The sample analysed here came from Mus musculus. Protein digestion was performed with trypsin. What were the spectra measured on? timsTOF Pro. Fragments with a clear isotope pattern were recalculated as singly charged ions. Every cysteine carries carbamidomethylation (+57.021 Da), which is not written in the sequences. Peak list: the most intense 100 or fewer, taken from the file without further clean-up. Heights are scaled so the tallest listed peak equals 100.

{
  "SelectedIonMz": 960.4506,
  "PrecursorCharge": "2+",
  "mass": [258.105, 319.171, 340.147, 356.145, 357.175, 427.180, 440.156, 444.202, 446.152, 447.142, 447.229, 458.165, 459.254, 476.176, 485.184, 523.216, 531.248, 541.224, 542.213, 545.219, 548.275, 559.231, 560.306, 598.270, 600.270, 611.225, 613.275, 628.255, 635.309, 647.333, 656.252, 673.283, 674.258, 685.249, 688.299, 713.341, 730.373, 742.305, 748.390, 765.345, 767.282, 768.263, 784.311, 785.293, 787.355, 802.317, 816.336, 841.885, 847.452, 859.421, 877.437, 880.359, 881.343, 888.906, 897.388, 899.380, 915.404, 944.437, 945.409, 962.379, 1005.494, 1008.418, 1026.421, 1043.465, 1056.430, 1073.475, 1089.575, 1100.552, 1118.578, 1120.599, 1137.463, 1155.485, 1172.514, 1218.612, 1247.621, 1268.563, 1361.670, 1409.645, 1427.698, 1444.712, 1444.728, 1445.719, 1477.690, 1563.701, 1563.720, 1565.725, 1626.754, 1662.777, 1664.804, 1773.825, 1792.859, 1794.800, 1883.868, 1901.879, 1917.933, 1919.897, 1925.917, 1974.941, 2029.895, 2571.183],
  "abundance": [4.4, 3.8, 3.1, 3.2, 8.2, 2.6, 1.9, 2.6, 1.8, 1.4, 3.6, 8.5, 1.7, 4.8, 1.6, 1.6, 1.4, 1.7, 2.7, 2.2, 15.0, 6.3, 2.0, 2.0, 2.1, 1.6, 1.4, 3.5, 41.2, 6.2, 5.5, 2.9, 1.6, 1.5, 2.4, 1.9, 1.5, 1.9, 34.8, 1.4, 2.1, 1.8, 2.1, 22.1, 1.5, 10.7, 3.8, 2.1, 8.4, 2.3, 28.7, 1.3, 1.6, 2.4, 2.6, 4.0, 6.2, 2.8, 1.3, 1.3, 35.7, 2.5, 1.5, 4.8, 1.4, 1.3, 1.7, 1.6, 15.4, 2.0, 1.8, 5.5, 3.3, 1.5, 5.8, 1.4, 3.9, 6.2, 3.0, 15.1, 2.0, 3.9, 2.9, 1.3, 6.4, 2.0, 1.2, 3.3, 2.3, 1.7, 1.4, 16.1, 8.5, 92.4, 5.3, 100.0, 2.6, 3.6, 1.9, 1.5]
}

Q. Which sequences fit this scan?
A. QMSEPEEELVTSTTPNK
Confidence: high, 99%

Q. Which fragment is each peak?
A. [(458.165, "b4-H2O"), (459.254, "y4"), (476.176, "b4"), (560.306, "y5"), (647.333, "y6"), (685.249, "b6-NH3"), (730.373, "y7-H2O"), (748.390, "y7"), (847.452, "y8"), (1056.430, "b9-NH3"), (1089.575, "y10"), (1155.485, "b10-NH3"), (1172.514, "b10"), (1218.612, "y11"), (1427.698, "y13-NH3"), (1444.712, "y13"), (1445.719, "y13 M+1"), (1773.825, "y16-H2O")]

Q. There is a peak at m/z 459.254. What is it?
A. You are looking at y4 at m/z 459.254, which corresponds to the last 4 residues (TPNK), charge 1+.

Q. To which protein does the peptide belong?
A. Sperm equatorial segment protein 1 (Spesp1, Q9D5A0), residues 173 to 189.

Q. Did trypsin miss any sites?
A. None.